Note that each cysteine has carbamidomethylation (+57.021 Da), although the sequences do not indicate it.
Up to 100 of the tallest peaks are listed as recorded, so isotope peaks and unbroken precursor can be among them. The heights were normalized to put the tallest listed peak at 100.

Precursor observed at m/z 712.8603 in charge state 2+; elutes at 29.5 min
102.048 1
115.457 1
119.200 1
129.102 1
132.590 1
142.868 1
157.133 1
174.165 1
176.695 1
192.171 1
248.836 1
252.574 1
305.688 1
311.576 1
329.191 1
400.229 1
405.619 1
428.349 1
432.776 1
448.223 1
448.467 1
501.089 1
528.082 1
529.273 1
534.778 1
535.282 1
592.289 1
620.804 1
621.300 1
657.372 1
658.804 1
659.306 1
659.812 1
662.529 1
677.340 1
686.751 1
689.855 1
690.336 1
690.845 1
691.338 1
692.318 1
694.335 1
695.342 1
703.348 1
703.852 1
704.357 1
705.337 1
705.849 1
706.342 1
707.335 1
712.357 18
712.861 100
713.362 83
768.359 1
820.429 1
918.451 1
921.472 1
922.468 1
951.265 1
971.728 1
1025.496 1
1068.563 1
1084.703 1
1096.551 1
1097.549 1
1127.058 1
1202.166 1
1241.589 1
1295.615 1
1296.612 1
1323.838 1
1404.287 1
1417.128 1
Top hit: ALGDFTYKEAPGR
Match probability: 0.99
Also possible: nothing close
Mods: none
Molecular formula: C64H97N17O20
Calculated monoisotopic mass: 1423.7096 Da
Precursor error: -2.5 ppm
Bonds covered: 10 of 12
Observed mass: 1423.706 Da
Order taken from the database: P11-R13
Ions assigned: a2 = 157.13; y3 = 329.19; y4 = 400.23; y5 = 529.27; y9++ = 534.78; y9++ iso1 = 535.28; y10++ = 592.29; y11++ = 620.80; y11++ iso1 = 621.30; y6 = 657.37; y12++ = 677.34; parent-H2O++ = 703.85; parent-H2O++ iso1 = 704.36; parent++ = 712.86; parent++ iso1 = 713.36; b7 = 768.36; y7 = 820.43; y8 = 921.47; y8 iso1 = 922.47; b9 = 1025.50; y9 = 1068.56; b10 = 1096.55; b10 iso1 = 1097.55

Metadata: Sample conditions: run type: standard. MS2 fragmentation method: HCD. Source: synthetic peptides.